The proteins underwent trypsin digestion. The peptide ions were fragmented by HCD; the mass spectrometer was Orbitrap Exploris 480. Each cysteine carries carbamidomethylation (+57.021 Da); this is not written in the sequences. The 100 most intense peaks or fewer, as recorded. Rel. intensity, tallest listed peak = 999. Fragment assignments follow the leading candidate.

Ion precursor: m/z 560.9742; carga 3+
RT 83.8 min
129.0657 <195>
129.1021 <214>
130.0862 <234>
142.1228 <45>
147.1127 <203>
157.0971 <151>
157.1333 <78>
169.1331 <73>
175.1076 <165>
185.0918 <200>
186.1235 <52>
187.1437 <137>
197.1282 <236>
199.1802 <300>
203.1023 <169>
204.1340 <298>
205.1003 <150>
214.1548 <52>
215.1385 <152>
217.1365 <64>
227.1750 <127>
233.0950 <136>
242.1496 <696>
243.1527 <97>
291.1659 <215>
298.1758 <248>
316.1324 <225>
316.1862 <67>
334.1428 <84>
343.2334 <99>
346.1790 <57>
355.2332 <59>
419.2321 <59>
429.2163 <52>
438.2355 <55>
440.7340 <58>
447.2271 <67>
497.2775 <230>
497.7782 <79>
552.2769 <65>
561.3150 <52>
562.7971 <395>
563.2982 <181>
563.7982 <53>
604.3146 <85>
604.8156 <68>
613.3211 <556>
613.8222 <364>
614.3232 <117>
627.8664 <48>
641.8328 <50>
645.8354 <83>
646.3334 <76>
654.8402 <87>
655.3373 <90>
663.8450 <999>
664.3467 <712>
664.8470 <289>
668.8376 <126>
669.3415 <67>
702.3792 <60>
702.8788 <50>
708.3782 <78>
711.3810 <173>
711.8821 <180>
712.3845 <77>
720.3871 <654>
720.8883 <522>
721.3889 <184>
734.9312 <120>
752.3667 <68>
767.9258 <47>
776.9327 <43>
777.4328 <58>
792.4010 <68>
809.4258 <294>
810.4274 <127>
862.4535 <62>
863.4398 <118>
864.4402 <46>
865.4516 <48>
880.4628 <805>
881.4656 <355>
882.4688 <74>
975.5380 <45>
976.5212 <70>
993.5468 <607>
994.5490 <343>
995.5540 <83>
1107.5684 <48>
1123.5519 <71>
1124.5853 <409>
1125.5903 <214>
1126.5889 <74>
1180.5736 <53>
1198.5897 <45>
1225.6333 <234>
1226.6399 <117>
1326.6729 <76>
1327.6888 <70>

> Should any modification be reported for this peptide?
No.

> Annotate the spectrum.
b2 129.0657 | y1-18 129.1021 | y1-17 130.0862 | y1 147.1127 | int(TT-28) 175.1076 | int(TT-18) 185.0918 | y2-18 186.1235 | int(LT-28) 187.1437 | int(LT-18) 197.1282 | int(IL-28) 199.1802 | int(TT) 203.1023 | y2 204.1340 | int(TM-28) 205.1003 | a3 214.1548 | int(LT) 215.1385 | int(IL) 227.1750 | int(TM) 233.0950 | b3 242.1496 | b3 13C 243.1527 | y3 291.1659 | int(LTT-18) 298.1758 | int(TTM-18) 316.1324 | int(LTT) 316.1862 | int(TTM) 334.1428 | y6-17^2 346.1790 | b4 355.2332 | y4 438.2355 | y8^2 440.7340 | int(LTTM) 447.2271 | y9^2 497.2775 | y9^2 13C 497.7782 | y5 552.2769 | y10^2 562.7971 | y10^2 13C 563.2982 | y10^2 13C2 563.7982 | y11-18^2 604.3146 | y11-18^2 13C 604.8156 | y11^2 613.3211 | y11^2 13C 613.8222 | y11^2 13C2 614.3232 | y12-18^2 654.8402 | y12-17^2 655.3373 | y12^2 663.8450 | y12^2 13C 664.3467 | y12^2 13C2 664.8470 | y6 708.3782 | y13-18^2 711.3810 | y13-18^2 13C 711.8821 | y13-18^2 13C2 712.3845 | y13^2 720.3871 | y13^2 13C 720.8883 | y13^2 13C2 721.3889 | y14-18^2 767.9258 | y14^2 776.9327 | y14^2 13C 777.4328 | y7-17 792.4010 | y7 809.4258 | y7 13C 810.4274 | y8-18 862.4535 | y8-17 863.4398 | y8-17 13C 864.4402 | y8 880.4628 | y8 13C 881.4656 | y8 13C2 882.4688 | y9-18 975.5380 | y9-17 976.5212 | y9 993.5468 | y9 13C 994.5490 | y9 13C2 995.5540 | y10-17 1107.5684 | y10 1124.5853 | y10 13C 1125.5903 | y10 13C2 1126.5889 | y11 1225.6333 | y11 13C 1226.6399 | y12 1326.6729

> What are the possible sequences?
GAILTTMLATRNFSGK
Confidence: 0.99
Runners-up: none

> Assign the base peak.
The annotation at m/z 663.8450 is y12^2, which stands for the last 12 residues (TTMLATRNFSGK), charge 2+.

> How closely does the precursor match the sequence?
We calculate m/z 560.9749, so the error is -1.3 ppm.

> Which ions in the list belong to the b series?
b2, b3 and b4.

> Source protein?
calcium/calmodulin-dependent protein kinase (LOC113502491, A0A7E5WIA4), residues 305 to 320.